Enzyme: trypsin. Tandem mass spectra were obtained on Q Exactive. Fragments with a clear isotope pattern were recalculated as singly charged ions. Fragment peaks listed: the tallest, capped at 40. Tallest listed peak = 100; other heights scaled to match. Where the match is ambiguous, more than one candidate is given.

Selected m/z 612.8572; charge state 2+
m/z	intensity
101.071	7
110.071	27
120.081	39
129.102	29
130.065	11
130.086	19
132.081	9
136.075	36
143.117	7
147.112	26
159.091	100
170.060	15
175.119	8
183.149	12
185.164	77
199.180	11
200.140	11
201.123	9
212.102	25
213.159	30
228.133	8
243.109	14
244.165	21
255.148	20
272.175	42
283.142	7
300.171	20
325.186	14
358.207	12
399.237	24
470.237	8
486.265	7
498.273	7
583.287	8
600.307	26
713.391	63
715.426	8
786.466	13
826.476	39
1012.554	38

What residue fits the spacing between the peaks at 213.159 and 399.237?
Gap 186.078: tryptophan (W), residue mass 186.079.

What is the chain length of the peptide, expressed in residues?
10 residues long.

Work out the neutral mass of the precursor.
Neutral mass = 2 × (m/z − 1.00728) = 1223.700 Da.

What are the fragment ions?
y1 at 147.112, y2 at 244.165, y3 at 358.207, y4 at 486.265, y5 at 600.307, y6 at 713.391, y7 at 826.476, y8 at 1012.554, b2 at 213.159, b3 at 399.237, y1-H2O at 129.102, y1-NH3 at 130.086, y5-NH3 at 583.287, a2 at 185.164, internal LN-CO at 200.140, internal NP at 212.102, internal LN at 228.133, internal NQ at 243.109, internal WL-CO at 272.175, internal WL at 300.171, internal LNQN at 470.237, imm Q at 101.071, imm W at 159.091

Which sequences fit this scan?
IVWLLNQNPK (prob. 99%)

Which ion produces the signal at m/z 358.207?
The peak at m/z 358.207 is the ion y3, which here means the last 3 residues (NPK), charge 1+.

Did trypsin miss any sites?
None were missed.

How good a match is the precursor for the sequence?
Taking 612.8586 as the calculated m/z, the error equals -2.3 ppm.

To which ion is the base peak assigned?
Ion imm W is the peak at m/z 159.091: the immonium ion of tryptophan.